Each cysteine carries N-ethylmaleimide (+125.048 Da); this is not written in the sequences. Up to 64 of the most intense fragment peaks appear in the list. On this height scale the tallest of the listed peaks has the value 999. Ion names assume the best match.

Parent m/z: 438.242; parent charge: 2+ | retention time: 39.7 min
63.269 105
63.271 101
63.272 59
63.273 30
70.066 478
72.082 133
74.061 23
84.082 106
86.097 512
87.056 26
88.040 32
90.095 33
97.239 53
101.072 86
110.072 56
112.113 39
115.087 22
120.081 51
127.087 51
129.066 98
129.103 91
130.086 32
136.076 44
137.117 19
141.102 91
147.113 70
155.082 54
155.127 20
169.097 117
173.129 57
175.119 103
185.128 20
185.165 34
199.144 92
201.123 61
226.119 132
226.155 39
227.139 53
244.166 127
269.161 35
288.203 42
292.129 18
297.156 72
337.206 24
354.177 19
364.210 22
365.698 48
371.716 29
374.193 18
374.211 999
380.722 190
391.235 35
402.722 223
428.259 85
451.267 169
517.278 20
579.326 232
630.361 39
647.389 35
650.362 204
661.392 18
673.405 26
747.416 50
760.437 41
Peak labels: 175.119 y1 +R; 288.203 y2 +I; 451.267 y3 +Y; 579.326 y4 +Q; 650.362 y5 +A; 747.416 y6 +P; 374.211 y6++; 402.722 y7++ +G; 129.066 b2 +AG; 226.119 b3 +P; 297.156 b4 +A; 365.698 y6-NH3++; 101.072 a2; 269.161 a4; 127.087 internal GP-CO; 141.102 internal PA-CO; 155.082 internal GP; 169.097 internal PA; 292.129 internal QY; 354.177 internal GPAQ; 70.066 imm P; 86.097 imm L/I; 136.076 imm Y
Possible peptides:
- AGPAQYIR: 99%
Modifications: none
Intensity explained: 64%
Source protein: Puff-specific protein Bx42 (Bx42, P39736)
Protein positions: 174-181
Protein's organism: Drosophila melanogaster
Precursor neutral mass: 874.469 Da
Stretches of unproven order: none

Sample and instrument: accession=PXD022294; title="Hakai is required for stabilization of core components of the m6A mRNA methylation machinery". Origin (species): Drosophila melanogaster. Experimental condition: strain: S2R+; material: cells; silac mix: Hakai knockdown (heavy) vs lacZ control knockdown (light), forward. Proteins were digested with trypsin. Spectra were acquired by HCD fragmentation; the instrument was Q Exactive Plus.